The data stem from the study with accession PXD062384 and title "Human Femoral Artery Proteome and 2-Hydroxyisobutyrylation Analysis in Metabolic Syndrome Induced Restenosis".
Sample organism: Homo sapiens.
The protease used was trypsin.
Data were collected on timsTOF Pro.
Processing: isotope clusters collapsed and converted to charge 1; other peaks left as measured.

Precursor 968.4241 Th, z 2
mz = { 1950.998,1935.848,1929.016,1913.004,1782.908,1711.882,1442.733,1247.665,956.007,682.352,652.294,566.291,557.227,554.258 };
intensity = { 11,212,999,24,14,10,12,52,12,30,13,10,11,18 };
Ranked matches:
1. FWYGGC(cam)GGNENKFGSQK 60%
2. none of these 40%
Measured neutral mass: 1934.834 Da
Explained peaks:
566.291  y5+
1935.848  p+